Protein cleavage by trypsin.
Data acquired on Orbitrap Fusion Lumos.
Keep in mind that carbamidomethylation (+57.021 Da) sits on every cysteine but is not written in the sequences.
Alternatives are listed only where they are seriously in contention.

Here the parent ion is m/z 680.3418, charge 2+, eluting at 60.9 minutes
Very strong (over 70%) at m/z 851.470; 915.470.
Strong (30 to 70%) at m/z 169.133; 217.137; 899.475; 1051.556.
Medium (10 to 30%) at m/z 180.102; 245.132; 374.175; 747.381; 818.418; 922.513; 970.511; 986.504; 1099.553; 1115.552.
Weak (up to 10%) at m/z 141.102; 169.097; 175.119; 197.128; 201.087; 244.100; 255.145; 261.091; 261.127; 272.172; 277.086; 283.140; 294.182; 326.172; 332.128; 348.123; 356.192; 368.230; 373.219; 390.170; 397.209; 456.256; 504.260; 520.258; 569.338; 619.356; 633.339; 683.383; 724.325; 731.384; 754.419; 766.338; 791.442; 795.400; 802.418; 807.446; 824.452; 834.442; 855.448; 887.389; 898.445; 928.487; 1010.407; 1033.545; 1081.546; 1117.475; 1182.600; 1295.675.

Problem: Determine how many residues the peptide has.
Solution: Its length is 12 residues.

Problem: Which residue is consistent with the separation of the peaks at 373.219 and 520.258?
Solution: The two peaks differ by 147.039; this matches methionine (M) with oxidation, residue mass 147.035.

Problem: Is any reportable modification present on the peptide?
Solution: Yes, the peptide bears oxidation on M9.

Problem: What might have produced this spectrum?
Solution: LMEAPANIM[Oxidation]TPR [high, 99%]

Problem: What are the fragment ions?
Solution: 175.119 y1, 217.137 a2, 245.132 b2, 255.145 y2-NH3, 272.172 y2, 283.140 int. PAN, 332.128 int. MEA, 356.192 y3-NH3, 373.219 y3, 374.175 b3, 456.256 y4-CH4SO, 520.258 y4, 569.338 y5-CH4SO, 633.339 y5, 683.383 y6-CH4SO, 747.381 y6, 754.419 y7-CH4SO, 818.418 y7, 851.470 y8-CH4SO, 898.445 y8-NH3, 915.470 y8, 922.513 y9-CH4SO, 986.504 y9, 1051.556 y10-CH4SO, 1115.552 y10, 1182.600 y11-CH4SO